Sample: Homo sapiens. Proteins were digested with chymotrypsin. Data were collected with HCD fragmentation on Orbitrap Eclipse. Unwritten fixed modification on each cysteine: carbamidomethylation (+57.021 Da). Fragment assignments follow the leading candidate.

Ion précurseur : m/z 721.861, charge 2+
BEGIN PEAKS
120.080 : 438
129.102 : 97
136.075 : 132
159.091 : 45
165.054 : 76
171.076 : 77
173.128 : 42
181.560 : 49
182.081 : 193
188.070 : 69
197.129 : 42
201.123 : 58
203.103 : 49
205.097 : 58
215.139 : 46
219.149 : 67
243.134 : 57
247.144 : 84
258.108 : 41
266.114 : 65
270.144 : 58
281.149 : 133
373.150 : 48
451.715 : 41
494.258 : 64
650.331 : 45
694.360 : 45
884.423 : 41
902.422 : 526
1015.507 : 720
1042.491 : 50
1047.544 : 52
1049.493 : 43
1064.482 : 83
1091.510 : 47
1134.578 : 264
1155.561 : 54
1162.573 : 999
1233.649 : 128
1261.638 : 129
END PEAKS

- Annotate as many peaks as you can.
  182.08 is y1+ +Y | 281.15 is y2+ +V | 1042.49 is y8+ | 1155.56 is y9+ +L | 902.42 is b8+ | 451.72 is b8++ | 1015.51 is b9+ +I | 1162.57 is b10+ +F | 1261.64 is b11+ +V | 270.14 is b3-H2O+ | 1134.58 is a10+ | 1233.65 is a11+ | 173.13 is int(SI-CO) | 201.12 is int(SI) | 219.15 is int(FV-CO) | 247.14 is int(FV) | 120.08 is imm(F) | 136.08 is imm(Y)

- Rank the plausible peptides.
  SSILDRDDIFVY, probability 0.99

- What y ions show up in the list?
  y1, y2, y8 and y9.

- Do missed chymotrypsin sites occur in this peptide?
  2 missed: after L4 and F10.

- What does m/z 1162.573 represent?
  The signal at m/z 1162.573 is annotated b10+: the first 10 residues (SSILDRDDIF), charge 1+.

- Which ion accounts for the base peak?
  m/z 1162.573: b10+, the first 10 residues (SSILDRDDIF), charge 1+.